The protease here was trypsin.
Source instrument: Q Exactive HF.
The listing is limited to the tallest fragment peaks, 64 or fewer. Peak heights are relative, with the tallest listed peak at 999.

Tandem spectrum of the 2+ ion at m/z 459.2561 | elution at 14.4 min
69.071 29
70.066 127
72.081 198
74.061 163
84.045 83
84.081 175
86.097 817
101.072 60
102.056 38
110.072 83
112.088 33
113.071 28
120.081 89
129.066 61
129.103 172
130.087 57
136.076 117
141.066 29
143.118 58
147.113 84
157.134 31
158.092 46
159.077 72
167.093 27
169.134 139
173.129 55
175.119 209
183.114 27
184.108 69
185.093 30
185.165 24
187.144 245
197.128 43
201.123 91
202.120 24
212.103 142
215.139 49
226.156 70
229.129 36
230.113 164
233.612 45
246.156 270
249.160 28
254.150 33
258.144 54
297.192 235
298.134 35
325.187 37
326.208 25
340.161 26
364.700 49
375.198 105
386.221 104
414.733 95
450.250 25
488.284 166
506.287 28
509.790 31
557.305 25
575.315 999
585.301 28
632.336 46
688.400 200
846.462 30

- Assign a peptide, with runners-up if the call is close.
  AGTISLEAR 0.99

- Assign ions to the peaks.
  Imm-T 74.061 | Imm-E-H2O 84.045 | Imm-L/I 86.097 | a2 101.072 | Imm-E 102.056 | Imm-R-NH3 112.088 | b2 129.066 | GT-H2O internal 141.066 | y1-NH3 158.092 | GT internal 159.077 | IS-CO internal 173.129 | y1 175.119 | IS-H2O internal 183.114 | TI-CO internal 187.144 | TI-H2O internal 197.128 | IS internal 201.123 | a3 202.120 | b3-H2O 212.103 | TI internal 215.139 | y2-NH3 229.129 | b3 230.113 | y2 246.156 | b4-H2O 325.187 | y3 375.198 | y7-H2O++ 386.221 | y8-H2O++ 414.733 | p-H2O++ 450.250 | y4 488.284 | y5-H2O 557.305 | y5 575.315 | y6 688.400 | y8 846.462

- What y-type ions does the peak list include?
  y1, y2, y3, y4, y5, y6 and y8.

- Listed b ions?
  b2 and b3.